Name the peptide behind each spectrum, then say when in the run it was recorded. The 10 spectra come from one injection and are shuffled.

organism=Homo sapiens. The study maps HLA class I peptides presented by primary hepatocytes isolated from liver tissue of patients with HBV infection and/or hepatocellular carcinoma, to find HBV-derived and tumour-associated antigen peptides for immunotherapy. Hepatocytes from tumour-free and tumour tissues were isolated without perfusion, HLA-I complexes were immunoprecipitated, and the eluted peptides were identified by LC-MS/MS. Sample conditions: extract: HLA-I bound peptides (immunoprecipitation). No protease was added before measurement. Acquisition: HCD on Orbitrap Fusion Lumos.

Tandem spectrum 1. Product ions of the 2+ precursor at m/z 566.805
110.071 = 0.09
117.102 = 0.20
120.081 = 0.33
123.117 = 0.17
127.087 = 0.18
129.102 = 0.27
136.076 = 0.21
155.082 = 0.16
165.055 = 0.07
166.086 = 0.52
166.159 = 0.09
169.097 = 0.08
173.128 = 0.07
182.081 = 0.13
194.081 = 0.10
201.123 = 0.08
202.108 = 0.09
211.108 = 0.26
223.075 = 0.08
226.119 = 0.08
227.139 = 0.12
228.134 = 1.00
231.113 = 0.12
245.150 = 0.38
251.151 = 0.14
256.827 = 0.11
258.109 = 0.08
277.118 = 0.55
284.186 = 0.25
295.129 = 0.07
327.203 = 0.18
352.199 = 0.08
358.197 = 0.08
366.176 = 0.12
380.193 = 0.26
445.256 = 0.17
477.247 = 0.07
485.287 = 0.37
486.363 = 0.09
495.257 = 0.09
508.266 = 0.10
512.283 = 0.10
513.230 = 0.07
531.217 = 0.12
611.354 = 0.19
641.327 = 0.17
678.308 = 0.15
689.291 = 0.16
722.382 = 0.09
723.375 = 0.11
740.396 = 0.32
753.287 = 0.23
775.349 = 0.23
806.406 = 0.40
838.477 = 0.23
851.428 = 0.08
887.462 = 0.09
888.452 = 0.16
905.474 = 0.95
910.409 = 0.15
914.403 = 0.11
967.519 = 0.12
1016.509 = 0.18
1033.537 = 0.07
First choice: VQVKGPTQEF (0.99)
Assigned peaks:
b2 228.13
y8 905.47
y2-H2O 277.12
y1 166.09
y7 806.41
Imm-F 120.08
b2-NH3 211.11
b8 838.48
b3 327.20
internal GP-CO 127.09
y9-NH3 1016.51
internal GP 155.08
y8-NH3 888.45
y6 678.31
b9 967.52
y9-H2O^2 508.27
y8-H2O 887.46
internal QE 258.11
y2 295.13
y9 1033.54
tR = 47.4 min

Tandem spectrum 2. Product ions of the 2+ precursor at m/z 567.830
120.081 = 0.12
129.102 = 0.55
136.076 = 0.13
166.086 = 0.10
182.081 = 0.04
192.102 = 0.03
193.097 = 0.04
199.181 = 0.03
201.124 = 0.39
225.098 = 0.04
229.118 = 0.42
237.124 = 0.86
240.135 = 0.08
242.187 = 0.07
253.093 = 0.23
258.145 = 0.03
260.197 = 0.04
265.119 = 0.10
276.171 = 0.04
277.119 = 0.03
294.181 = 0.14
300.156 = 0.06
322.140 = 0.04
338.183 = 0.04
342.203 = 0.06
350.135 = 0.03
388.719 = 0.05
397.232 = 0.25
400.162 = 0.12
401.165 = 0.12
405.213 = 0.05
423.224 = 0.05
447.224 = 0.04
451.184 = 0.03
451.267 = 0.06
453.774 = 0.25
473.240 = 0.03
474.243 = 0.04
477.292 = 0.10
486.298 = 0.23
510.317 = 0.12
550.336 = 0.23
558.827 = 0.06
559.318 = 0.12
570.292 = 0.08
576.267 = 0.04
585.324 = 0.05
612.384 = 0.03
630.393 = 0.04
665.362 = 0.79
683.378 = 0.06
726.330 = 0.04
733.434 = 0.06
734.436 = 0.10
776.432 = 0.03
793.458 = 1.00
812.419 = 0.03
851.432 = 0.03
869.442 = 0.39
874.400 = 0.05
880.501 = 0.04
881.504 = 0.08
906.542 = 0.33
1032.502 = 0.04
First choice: DLIKDVLRY (0.99)
Assigned peaks:
y6 793.46
y5 665.36
b2 229.12
a2 201.12
y7 906.54
y7^2 453.77
y6^2 397.23
y4 550.34
Imm-Y 136.08
precursor-NH3^2 559.32
y8^2 510.32
b8^2 477.29
internal IK 242.19
y3 451.27
precursor-H2O^2 558.83
b3 342.20
b5 585.32
y6-NH3^2 388.72
y1 182.08
y2 338.18
y6-NH3 776.43
Another precursor seems to contribute: TYGEIFEKF (2+, m/z 567.28): y1 166.09, b2 265.12, y2 294.18, b3 322.14, y3 423.22, b4 451.18, y4 570.29, y5 683.38, y6 812.42, y7 869.44, y8 1032.50
tR = 73.9 min

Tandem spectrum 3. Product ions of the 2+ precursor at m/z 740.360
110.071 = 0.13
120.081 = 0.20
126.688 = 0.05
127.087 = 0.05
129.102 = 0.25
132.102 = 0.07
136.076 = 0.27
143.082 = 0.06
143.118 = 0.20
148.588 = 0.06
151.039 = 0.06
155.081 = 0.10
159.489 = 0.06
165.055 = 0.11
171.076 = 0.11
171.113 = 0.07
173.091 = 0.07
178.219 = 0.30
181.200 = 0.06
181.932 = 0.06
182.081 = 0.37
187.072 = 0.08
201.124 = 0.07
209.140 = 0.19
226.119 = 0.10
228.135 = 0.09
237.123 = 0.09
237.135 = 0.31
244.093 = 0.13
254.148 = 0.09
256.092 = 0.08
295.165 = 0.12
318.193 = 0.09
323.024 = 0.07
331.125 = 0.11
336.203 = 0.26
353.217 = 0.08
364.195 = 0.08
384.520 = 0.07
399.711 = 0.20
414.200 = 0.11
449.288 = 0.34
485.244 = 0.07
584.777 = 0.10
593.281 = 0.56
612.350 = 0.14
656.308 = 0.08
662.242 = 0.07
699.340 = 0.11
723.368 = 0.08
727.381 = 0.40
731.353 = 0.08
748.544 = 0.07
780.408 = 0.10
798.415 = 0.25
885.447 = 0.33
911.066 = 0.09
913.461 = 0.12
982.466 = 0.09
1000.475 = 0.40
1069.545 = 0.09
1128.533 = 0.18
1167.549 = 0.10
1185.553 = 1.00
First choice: HVVIYDASDQGLY (0.99)
Assigned peaks:
b11 1185.55
b11^2 593.28
b6 727.38
b9 1000.48
y1 182.08
b4 449.29
b8 885.45
b2 237.14
Imm-Y 136.08
b3 336.20
b7 798.42
b7^2 399.71
internal GL-CO 143.12
a2 209.14
b10 1128.53
b5 612.35
internal DQ 244.09
Imm-H 110.07
y2 295.17
internal DQGL 414.20
internal SDQ 331.13
b7-H2O 780.41
b11-H2O 1167.55
b3-H2O 318.19
b9-H2O 982.47
b6^2 364.20
internal DA 187.07
precursor-H2O^2 731.35
internal GL 171.11
tR = 61.4 min

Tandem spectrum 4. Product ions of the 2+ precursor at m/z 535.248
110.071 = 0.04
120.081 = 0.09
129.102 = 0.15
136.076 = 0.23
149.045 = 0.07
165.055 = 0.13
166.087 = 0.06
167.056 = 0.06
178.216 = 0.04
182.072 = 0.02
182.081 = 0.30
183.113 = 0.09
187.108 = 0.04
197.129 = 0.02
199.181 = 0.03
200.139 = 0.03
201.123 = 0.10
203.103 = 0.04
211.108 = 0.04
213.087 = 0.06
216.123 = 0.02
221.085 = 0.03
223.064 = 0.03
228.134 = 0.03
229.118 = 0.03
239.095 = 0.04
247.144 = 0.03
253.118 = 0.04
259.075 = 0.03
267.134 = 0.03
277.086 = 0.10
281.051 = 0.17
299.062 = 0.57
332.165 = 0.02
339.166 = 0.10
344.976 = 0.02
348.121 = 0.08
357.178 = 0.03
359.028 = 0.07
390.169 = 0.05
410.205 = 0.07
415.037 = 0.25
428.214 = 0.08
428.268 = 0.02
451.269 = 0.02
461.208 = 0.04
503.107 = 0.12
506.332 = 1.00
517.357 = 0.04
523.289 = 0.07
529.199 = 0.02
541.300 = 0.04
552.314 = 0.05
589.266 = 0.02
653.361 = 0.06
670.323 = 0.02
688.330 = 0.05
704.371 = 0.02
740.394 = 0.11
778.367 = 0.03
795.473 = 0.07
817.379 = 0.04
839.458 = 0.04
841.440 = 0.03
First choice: EVQAIM(+15.99)EAY (0.99)
Assigned peaks:
y1 182.08
Imm-Y 136.08
b3-H2O 339.17
a2 201.12
b4 428.21
internal M(+15.99)EA 348.12
b4-H2O 410.21
b5-H2O 523.29
internal IM(+15.99)E 390.17
b6 688.33
internal AIM(+15.99)E 461.21
y2 253.12
b5 541.30
b7 817.38
b2-H2O 211.11
b2 229.12
b3 357.18
b6-H2O 670.32
y4 529.20
internal AIM(+15.99) 332.17
tR = 52.5 min

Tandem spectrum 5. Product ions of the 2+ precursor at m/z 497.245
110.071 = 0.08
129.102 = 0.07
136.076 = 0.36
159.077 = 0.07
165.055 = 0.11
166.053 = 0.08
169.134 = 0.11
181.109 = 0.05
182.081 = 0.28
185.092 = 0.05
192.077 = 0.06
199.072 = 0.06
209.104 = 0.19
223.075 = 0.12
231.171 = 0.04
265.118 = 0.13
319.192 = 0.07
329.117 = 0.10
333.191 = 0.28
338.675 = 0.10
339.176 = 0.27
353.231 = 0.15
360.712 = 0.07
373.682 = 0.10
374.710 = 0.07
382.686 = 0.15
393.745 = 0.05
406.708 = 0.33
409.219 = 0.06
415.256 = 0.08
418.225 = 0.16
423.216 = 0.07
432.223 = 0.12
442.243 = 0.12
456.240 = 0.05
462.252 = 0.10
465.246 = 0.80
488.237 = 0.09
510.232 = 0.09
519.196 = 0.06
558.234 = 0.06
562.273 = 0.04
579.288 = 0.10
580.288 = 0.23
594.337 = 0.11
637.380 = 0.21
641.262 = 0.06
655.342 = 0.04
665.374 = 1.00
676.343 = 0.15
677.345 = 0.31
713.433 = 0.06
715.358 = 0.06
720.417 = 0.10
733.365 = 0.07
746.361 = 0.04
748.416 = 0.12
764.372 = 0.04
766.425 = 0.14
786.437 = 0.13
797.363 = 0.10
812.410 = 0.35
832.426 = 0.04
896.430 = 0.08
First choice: PVRPSGAM(+15.99)Y (0.99)
Assigned peaks:
b7 665.37
precursor-CH4SO^2 465.25
Imm-Y 136.08
b8 812.41
b8^2 406.71
b7^2 333.19
y1 182.08
a7 637.38
b3 353.23
y2-CH4SO 265.12
b8-CH4SO 748.42
b6 594.34
a2 169.13
y2 329.12
y7 797.36
precursor-H2O^2 488.24
y8 896.43
y7-CH4SO 733.37
y6 641.26
tR = 32.1 min

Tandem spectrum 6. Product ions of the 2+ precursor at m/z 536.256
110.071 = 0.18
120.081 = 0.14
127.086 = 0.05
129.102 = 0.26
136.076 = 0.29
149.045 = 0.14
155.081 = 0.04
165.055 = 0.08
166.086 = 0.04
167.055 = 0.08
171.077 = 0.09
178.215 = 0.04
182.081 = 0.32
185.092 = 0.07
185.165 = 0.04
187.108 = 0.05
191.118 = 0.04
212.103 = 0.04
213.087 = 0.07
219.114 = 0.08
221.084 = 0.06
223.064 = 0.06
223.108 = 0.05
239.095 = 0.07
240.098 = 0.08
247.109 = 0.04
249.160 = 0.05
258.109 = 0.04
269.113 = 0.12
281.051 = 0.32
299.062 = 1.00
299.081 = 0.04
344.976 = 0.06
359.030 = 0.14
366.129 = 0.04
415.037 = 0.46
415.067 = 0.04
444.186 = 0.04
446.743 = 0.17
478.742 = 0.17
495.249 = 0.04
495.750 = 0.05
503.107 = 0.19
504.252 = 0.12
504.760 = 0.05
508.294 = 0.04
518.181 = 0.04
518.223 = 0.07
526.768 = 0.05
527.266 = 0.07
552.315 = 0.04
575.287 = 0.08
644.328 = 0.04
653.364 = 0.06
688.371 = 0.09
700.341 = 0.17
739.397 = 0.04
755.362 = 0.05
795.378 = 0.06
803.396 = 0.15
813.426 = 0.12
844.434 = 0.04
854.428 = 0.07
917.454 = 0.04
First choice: M(+15.99)VKEAIDSY (0.99)
Assigned peaks:
y1 182.08
Imm-Y 136.08
b7 803.40
b4 504.25
y2 269.11
b6 688.37
a2 219.11
b5 575.29
b7-CH4SO 739.40
y3-H2O 366.13
b2 247.11
tR = 40.4 min

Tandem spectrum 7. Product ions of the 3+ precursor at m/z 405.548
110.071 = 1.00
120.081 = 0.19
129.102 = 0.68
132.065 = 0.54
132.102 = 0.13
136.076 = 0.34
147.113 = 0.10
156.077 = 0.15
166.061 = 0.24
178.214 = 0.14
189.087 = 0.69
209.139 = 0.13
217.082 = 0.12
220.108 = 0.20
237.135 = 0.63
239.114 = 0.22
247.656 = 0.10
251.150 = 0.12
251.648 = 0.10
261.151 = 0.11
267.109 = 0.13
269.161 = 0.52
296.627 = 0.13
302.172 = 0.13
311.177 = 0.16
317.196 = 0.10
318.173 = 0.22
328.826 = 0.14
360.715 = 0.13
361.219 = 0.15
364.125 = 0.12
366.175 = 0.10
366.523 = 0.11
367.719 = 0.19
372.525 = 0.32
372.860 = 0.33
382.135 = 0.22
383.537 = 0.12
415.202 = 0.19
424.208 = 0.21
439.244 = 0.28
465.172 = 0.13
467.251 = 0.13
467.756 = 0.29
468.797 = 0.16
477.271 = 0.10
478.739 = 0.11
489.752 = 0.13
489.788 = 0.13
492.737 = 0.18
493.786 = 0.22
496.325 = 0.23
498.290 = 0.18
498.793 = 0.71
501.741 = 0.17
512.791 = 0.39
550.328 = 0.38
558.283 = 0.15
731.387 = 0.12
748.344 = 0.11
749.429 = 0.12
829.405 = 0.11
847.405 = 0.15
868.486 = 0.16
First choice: VHEDTHKVHL (0.99)
Assigned peaks:
Imm-H 110.07
b2 237.14
y2 269.16
y9^3 M+1 372.86
y9^3 372.53
y4 496.33
internal HED 382.14
b7^2 424.21
b7-H2O^2 415.20
y6^2 367.72
b7 847.41
y9^2 558.28
y1 132.10
a2 209.14
y8^2 489.75
internal HED-H2O 364.13
y2-H2O 251.15
b3 366.18
y5^2 317.20
tR = 24.6 min

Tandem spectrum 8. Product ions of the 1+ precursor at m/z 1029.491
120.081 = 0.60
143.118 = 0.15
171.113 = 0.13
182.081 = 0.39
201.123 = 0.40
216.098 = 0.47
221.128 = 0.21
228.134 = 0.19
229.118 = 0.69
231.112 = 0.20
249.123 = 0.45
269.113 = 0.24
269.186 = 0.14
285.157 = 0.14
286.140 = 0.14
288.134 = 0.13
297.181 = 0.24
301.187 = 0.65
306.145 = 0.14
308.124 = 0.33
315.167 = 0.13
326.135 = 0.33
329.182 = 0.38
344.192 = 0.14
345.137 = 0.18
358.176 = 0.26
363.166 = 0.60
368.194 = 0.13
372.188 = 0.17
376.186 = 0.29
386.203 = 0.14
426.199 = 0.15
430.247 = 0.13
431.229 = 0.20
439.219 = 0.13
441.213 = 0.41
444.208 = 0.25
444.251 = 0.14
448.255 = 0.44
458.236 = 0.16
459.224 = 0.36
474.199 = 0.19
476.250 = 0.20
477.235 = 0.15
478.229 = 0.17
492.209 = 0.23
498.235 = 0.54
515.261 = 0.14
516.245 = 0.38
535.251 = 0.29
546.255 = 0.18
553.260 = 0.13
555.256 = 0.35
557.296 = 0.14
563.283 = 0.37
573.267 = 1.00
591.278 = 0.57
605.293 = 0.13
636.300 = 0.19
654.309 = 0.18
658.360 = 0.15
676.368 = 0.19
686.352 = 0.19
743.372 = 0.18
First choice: EVFTGGIGSY (0.99)
Assigned peaks:
b6-H2O 573.27
b2 229.12
Imm-F 120.08
internal FTGG 363.17
b6 591.28
internal TGG 216.10
a2 201.12
y1 182.08
b5-H2O 516.25
internal TGGI 329.18
a6 563.28
y3-H2O 308.12
y3 326.14
y6-H2O 535.25
b3 376.19
y2 269.11
y7-H2O 636.30
b7-H2O 686.35
internal GGI 228.13
b8-H2O 743.37
y7 654.31
y5-H2O 478.23
b4 477.24
internal FTG 306.15
internal GGIG 285.16
y4 439.22
internal FTG-H2O 288.13
internal GIGS 315.17
y6 553.26
tR = 67.7 min

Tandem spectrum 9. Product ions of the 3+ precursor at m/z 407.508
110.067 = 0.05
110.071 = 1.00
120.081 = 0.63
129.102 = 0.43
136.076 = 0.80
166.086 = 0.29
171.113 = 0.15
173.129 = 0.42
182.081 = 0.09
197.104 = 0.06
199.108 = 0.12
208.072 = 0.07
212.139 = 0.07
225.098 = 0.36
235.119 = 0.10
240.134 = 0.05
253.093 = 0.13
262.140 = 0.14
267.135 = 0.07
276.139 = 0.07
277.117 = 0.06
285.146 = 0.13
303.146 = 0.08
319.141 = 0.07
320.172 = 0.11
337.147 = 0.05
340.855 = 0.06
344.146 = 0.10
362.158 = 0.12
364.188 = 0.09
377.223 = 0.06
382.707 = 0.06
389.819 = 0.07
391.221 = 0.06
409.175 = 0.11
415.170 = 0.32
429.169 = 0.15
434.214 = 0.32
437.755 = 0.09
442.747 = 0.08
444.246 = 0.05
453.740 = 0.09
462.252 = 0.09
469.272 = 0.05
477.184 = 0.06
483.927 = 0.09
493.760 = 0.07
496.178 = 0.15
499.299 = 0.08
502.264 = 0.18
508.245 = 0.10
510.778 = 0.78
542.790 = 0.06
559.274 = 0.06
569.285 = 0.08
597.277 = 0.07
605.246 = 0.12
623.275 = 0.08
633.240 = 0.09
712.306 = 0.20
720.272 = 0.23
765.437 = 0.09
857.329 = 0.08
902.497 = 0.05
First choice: SHHDQDHPTF (0.99)
Assigned peaks:
Imm-H 110.07
Imm-F 120.08
b2 225.10
y1 166.09
b6 720.27
b7^2 429.17
internal HDQD 496.18
b5 605.25
b3 362.16
b3-H2O 344.15
y3 364.19
b7 857.33
y2 267.14
a2 197.10
b4 477.18
tR = 27.4 min

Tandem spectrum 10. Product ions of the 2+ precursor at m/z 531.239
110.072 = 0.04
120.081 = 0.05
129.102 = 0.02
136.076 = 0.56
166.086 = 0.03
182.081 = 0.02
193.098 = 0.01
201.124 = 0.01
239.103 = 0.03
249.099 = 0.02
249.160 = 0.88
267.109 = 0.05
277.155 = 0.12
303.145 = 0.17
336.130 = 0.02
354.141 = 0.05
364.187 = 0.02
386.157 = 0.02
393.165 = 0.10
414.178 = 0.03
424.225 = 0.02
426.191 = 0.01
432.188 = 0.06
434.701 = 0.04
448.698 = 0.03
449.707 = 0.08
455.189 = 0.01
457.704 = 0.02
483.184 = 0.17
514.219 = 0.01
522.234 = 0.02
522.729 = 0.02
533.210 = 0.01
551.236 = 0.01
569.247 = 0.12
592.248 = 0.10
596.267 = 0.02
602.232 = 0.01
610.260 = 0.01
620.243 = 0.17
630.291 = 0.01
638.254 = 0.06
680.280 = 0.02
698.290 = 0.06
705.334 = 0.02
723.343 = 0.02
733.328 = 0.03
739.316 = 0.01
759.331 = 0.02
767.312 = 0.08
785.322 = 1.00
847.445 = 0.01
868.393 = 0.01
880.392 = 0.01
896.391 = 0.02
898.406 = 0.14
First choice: YISEHEHF (0.99)
Assigned peaks:
y6 785.32
a2 249.16
Imm-Y 136.08
internal SEHE 483.18
y2 303.15
y7 898.41
b2 277.16
y4 569.25
y6^2 393.17
y6-H2O 767.31
y7^2 449.71
y3 432.19
y5 698.29
Imm-F 120.08
internal SEH 354.14
internal EH 267.11
Imm-H 110.07
y1 166.09
y3-H2O 414.18
b7^2 448.70
b7 896.39
precursor-H2O^2 522.23
b6 759.33
y5-H2O 680.28
precursor-NH3^2 522.73
b3 364.19
internal EH-H2O 249.10
internal SEH-H2O 336.13
internal EHEH 533.21
y7-H2O 880.39
a7 868.39
y4-H2O 551.24
internal IS 201.12
b5 630.29
tR = 44.5 min